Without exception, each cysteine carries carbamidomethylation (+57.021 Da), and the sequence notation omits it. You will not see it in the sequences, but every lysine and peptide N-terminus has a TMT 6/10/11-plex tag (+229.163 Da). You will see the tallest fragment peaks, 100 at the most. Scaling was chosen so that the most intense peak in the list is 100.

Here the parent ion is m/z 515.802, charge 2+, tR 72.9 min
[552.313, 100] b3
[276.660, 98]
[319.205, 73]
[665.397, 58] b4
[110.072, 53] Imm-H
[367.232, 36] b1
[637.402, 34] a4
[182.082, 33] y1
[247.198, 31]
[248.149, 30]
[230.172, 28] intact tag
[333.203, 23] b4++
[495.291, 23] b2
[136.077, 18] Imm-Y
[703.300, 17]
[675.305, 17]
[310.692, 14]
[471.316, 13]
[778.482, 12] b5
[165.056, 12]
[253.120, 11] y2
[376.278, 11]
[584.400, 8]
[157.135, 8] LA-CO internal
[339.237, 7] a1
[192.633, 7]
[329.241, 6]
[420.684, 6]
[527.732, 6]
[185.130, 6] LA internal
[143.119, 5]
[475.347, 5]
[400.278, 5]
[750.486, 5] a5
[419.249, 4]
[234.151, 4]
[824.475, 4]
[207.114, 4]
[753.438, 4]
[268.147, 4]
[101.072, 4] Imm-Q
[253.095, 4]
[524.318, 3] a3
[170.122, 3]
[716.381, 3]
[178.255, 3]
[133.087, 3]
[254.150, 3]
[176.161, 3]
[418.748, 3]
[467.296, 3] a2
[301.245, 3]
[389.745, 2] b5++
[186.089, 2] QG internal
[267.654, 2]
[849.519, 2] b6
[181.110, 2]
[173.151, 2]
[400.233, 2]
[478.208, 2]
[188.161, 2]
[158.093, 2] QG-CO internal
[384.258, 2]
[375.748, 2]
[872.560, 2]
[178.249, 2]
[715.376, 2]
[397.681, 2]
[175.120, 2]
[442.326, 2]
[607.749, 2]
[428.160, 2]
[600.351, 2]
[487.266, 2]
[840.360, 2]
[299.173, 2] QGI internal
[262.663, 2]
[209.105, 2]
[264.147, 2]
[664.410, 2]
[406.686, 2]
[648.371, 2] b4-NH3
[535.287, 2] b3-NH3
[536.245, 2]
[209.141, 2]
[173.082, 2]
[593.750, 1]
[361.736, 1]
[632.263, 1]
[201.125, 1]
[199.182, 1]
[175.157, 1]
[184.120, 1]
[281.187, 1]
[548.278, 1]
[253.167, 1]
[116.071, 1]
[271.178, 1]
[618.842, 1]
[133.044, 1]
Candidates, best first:
1. HQGILAY: 95%
PTMs: only the fixed ones
Calculated monoisotopic mass: 1029.5810 Da
Matched intensity: 50%
Bond coverage: 6 of 6
Measured neutral mass: 1029.589 Da
Cleavage: one end was not made by the enzyme
Stretches of unproven order: none

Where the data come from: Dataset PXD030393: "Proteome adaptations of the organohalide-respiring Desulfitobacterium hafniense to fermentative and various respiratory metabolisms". Biological source: Desulfitobacterium hafniense DCB-2. Recorded for this sample: strain: DCB-2; material: cells; extract: OFF-Gel peptide fraction; fraction: 09. The protease used was trypsin. Which instrument and fragmentation? Orbitrap Fusion Lumos and HCD.